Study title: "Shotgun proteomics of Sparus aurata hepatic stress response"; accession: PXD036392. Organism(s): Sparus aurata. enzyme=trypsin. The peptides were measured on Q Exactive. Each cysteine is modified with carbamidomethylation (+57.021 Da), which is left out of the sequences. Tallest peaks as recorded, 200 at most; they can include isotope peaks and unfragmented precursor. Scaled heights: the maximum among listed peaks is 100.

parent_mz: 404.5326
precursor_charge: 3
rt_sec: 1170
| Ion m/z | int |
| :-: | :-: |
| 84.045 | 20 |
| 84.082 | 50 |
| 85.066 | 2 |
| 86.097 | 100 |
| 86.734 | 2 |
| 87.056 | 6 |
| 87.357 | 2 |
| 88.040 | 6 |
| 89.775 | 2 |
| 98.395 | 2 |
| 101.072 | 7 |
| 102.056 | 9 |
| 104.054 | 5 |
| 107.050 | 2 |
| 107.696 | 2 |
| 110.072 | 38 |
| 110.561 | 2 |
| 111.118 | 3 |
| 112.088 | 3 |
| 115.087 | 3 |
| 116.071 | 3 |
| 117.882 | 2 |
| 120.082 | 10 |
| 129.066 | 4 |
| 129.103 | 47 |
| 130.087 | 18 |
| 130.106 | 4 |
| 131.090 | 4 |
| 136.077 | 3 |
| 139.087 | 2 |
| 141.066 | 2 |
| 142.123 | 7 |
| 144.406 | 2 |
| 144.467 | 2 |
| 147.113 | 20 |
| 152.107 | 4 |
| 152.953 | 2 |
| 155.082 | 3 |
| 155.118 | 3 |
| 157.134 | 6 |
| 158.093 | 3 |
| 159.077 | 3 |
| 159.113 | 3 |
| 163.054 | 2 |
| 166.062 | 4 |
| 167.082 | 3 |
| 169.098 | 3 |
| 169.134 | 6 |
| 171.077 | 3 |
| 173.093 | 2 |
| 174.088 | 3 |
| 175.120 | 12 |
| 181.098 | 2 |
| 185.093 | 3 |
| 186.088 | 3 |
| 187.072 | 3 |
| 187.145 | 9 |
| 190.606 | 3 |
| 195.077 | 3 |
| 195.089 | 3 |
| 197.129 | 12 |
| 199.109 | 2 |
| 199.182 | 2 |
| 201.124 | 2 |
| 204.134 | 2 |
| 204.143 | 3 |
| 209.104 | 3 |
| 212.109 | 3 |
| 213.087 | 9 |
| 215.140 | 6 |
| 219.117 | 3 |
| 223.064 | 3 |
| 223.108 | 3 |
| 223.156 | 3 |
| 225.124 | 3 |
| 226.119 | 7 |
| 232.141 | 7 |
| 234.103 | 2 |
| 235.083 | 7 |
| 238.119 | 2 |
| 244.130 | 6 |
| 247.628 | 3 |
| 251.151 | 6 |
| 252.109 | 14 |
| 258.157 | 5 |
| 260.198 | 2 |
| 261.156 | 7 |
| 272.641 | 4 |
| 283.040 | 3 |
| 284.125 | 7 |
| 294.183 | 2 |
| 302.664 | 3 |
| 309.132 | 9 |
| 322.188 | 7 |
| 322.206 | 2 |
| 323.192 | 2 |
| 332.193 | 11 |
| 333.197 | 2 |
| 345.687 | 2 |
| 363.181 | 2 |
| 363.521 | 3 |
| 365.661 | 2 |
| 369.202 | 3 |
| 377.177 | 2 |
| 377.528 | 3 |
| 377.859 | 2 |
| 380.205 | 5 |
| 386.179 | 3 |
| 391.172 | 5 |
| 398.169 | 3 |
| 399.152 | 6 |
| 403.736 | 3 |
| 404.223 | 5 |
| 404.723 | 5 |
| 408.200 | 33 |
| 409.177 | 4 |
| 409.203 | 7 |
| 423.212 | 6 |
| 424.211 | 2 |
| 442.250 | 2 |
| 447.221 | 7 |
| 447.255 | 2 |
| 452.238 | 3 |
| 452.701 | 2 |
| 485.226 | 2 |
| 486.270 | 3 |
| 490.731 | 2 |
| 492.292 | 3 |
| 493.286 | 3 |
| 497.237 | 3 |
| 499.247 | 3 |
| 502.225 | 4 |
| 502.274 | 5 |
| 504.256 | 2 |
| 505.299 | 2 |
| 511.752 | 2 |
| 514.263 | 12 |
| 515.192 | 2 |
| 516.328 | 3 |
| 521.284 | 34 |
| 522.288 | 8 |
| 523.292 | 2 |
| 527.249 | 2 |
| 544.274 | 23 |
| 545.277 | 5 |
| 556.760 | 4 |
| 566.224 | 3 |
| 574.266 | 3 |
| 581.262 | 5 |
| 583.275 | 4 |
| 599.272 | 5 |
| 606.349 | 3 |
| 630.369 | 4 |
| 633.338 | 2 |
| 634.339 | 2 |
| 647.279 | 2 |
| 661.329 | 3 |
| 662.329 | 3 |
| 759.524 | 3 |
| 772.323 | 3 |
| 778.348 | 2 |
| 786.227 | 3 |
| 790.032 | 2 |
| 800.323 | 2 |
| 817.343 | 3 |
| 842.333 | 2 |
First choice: NHGVIM(ox)PDANK
Estimated confidence: very high
Chemical formula: C50H82N16O17S
Share of listed intensity explained: 55%
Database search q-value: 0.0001
Protein match: Methylmalonate-semialdehyde/malonate-semialdehyde dehydrogenase [acylating], mitochondrial (ALDH6A1, A0A671YPH3)
Position in protein: 278-288
Protein's organism: Sparus aurata
Precursor neutral mass: 1210.576 Da
Assignments:
| m/z | ion |
|---|---|
| 147.113 | y1 |
| 261.156 | y2 |
| 332.193 | y3 |
| 447.221 | y4 |
| 544.274 | y5 |
| 272.641 | y5(2+) |
| 452.238 | y8(2+) |
| 252.109 | b2 |
| 309.132 | b3 |
| 408.200 | b4 |
| 521.284 | b5 |
| 129.103 | y1-H2O |
| 130.087 | y1-NH3 |
| 244.130 | y2-NH3 |
| 527.249 | y5-NH3 |
| 235.083 | b2-NH3 |
| 391.172 | b4-NH3 |
| 504.256 | b5-NH3 |
| 87.056 | a1 |
| 380.205 | a4 |
| 493.286 | a5 |
| 158.093 | AN-CO internal |
| 159.077 | DA-CO internal |
| 185.093 | PD-CO internal |
| 186.088 | AN internal |
| 187.072 | DA internal |
| 195.089 | HG internal |
| 213.087 | PD internal |
| 284.125 | PDA internal |
| 398.169 | PDAN internal |
| 84.082 | K-NH3 immonium |
| 86.097 | L/I immonium |
| 88.040 | D immonium |
| 104.054 | M immonium |
| 110.072 | H immonium |
| 130.106 | y1-H2O+i |
| 131.090 | y1-NH3+i |
| 333.197 | y3+i |
| 409.203 | b4+i |
| 522.288 | b5+i |
| 523.292 | b5+2i |
| 545.277 | y5+i |